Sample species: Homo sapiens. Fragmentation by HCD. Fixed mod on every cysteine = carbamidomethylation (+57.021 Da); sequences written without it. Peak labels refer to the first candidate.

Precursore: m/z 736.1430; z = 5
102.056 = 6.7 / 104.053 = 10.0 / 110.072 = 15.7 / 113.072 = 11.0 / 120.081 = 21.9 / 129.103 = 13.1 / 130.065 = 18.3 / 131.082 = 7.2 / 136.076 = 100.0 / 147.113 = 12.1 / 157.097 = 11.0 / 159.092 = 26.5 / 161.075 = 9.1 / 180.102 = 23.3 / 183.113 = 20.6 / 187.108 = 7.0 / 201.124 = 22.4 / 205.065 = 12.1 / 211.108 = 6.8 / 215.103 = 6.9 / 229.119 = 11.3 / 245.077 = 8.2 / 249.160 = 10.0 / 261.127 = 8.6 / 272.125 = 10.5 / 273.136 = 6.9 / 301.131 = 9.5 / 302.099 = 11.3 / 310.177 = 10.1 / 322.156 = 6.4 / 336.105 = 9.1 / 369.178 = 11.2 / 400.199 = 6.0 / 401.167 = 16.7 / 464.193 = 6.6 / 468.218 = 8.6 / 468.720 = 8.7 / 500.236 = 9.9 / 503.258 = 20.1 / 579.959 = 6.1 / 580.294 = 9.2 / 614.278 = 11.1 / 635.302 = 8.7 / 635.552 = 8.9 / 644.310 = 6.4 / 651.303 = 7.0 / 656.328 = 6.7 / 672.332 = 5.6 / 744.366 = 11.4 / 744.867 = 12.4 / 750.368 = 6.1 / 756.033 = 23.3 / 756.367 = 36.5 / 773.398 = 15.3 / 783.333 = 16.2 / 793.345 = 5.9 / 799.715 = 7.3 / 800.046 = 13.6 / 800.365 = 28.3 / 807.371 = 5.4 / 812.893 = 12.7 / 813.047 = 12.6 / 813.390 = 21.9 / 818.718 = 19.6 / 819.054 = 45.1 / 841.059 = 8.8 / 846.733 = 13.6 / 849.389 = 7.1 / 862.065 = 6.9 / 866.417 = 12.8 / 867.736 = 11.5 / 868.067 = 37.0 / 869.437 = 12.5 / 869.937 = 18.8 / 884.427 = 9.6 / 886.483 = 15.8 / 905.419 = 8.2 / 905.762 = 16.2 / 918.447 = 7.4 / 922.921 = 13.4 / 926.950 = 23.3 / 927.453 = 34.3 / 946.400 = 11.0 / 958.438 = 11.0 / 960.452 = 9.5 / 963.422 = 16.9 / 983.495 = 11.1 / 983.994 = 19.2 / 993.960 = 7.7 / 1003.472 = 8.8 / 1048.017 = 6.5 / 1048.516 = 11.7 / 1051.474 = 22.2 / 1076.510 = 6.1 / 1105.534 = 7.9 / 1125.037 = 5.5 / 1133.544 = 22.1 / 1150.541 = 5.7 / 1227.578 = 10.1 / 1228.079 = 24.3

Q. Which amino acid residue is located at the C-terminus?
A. K, lysine.

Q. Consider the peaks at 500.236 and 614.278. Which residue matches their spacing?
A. Observed 114.042, residue mass 114.043, matched to asparagine (N).

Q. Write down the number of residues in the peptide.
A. Residue count: 31.

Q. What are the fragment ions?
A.
y1 147.113
y2 310.177
y5 672.332
y7 866.417
y8 1003.472
y9 1150.541
y10++ 644.310
y12++ 744.366
y13++ 812.893
y14++ 869.437
y14+++ 579.959
y15++ 926.950
y16++ 983.495
y17++ 1048.017
y19++ 1133.544
y19+++ 756.033
y20+++ 799.715
y21++ 1227.578
y21+++ 818.718
y22+++ 867.736
y23+++ 905.419
b2 157.097
b3 272.125
b4 401.167
b5 500.236
b6 614.278
b7 800.365
b8 963.422
b9 1076.510
y3-NH3++ 211.108
y7-NH3 849.389
y10-H2O++ 635.302
y15-NH3++ 918.447
y19-NH3++ 1125.037
b7-NH3 783.333
b8-NH3 946.400
a2 129.103
a9 1048.516
internal-TV-H2O 183.113
internal-TV 201.124
internal-M[Oxidation]G 205.065
internal-EV 229.119
internal-DE 245.077
internal-LM[Oxidation] 261.127
internal-NW-CO 273.136
internal-NW 301.131
internal-GDE 302.099
internal-M[Oxidation]GM 336.105
internal-VNW 400.199
internal-NWY 464.193
imm E 102.056
imm M 104.053
imm H 110.072
imm F 120.081
imm Y 136.076
imm W 159.092
y14+++ isotope 580.294
y12++ isotope 744.867
y19+++ isotope 756.367
y20+++ isotope 800.046
y13++ isotope 813.390
y21+++ isotope 819.054
y14++ isotope 869.937
y15++ isotope 927.453
y16++ isotope 983.994
y21++ isotope 1228.079

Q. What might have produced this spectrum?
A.
1) VGDEVNWYLM[Oxidation]GMGNEIDLHTVHFHGHSFQYK	90%
2) VGDEVNWYLMGM[Oxidation]GNEIDLHTVHFHGHSFQYK	10%

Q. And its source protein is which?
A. Ceruloplasmin (CP, P00450), residues 976 to 1006.

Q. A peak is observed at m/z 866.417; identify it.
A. The peak at m/z 866.417 is the ion y7, which here means the last 7 residues (GHSFQYK), charge 1+.